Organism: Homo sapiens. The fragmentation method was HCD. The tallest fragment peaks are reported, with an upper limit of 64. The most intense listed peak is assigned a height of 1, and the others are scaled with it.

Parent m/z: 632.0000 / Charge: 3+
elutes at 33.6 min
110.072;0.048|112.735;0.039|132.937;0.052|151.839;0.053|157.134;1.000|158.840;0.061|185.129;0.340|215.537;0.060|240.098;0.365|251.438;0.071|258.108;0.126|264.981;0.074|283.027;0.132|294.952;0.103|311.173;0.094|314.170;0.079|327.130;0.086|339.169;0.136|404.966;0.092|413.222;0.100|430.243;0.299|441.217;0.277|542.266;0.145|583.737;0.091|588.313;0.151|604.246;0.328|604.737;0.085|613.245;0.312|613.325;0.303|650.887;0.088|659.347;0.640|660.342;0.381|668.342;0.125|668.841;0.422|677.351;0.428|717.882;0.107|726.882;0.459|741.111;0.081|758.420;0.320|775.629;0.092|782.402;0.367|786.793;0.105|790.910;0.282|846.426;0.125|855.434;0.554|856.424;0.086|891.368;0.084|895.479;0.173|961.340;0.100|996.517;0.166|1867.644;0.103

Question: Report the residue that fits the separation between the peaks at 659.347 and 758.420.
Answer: Gap: 99.073 | Match: valine (V) | Residue mass: 99.068

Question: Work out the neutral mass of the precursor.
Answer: The expression (m/z − 1.00728) × 3 evaluates to 1892.978 Da.

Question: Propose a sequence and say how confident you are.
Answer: AIEQVQTQTHVASAPASR
Assignment confidence: 99%

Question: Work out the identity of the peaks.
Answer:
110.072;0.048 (immonium H)|112.735;0.039 (n/a)|132.937;0.052 (n/a)|151.839;0.053 (n/a)|157.134;1.000 (a2)|158.840;0.061 (n/a)|185.129;0.340 (b2)|215.537;0.060 (n/a)|240.098;0.365 (int(EQ-H2O))|251.438;0.071 (n/a)|258.108;0.126 (int(EQ))|264.981;0.074 (n/a)|283.027;0.132 (n/a)|294.952;0.103 (n/a)|311.173;0.094 (n/a)|314.170;0.079 (b3)|327.130;0.086 (n/a)|339.169;0.136 (n/a)|404.966;0.092 (n/a)|413.222;0.100 (y4-NH3)|430.243;0.299 (y4)|441.217;0.277 (n/a)|542.266;0.145 (n/a)|583.737;0.091 (n/a)|588.313;0.151 (y6)|604.246;0.328 (n/a)|604.737;0.085 (n/a)|613.245;0.312 (n/a)|613.325;0.303 (y12++)|650.887;0.088 (n/a)|659.347;0.640 (y7)|660.342;0.381 (n/a)|668.342;0.125 (y13-H2O++)|668.841;0.422 (y13-NH3++)|677.351;0.428 (y13++)|717.882;0.107 (y14-H2O++)|726.882;0.459 (y14++)|741.111;0.081 (n/a)|758.420;0.320 (y8)|775.629;0.092 (n/a)|782.402;0.367 (y15-NH3++)|786.793;0.105 (n/a)|790.910;0.282 (y15++)|846.426;0.125 (y16-H2O++)|855.434;0.554 (y16++)|856.424;0.086 (n/a)|891.368;0.084 (n/a)|895.479;0.173 (y9)|961.340;0.100 (n/a)|996.517;0.166 (y10)|1867.644;0.103 (n/a)

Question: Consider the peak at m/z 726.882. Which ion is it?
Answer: It is y14++ at m/z 726.882: the last 14 residues (VQTQTHVASAPASR), charge 2+.